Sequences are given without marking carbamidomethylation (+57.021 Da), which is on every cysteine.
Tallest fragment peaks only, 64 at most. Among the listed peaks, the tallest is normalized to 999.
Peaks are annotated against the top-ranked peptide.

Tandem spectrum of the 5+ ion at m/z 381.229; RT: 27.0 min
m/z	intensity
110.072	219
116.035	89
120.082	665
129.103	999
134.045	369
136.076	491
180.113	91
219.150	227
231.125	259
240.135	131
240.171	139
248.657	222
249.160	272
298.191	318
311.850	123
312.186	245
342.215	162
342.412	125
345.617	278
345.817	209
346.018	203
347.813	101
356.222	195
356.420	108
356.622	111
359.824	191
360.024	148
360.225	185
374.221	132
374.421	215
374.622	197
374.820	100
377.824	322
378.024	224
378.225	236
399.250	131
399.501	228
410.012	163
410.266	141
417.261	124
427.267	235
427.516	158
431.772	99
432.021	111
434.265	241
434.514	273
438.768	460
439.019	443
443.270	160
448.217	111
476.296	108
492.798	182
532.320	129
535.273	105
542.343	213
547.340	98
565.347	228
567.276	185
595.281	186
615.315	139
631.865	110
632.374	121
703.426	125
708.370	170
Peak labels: y1 = 134.045, y4 = 448.217, y5 = 595.281, y6 = 708.370, y9(2+) = 532.320, y11(2+) = 631.865, b2(2+) = 129.103, b6(2+) = 356.222, y1-18 = 116.035, b2-17 = 240.171, b5-17(2+) = 312.186, parent-17(5+) = 377.824, internal-LFR = 417.261, internal-VAQK = 427.267, imm H = 110.072, imm F = 120.082, parent-17(5+) iso1 = 378.024, parent-17(5+) iso2 = 378.225
Candidate: KKHFVAQKVKLFRASD, probability 0.99
Elemental formula: C88H144N26O21
Theoretical neutral mass: 1901.0999 Da
Source protein: Phosphatidylinositol 5-phosphate 4-kinase type-2 alpha (PIP4K2A, P48426)
Residues whose order the peaks leave open: H3-V5, K8-K10, R13-S15

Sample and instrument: This one is from Homo sapiens. Fragmentation method: HCD.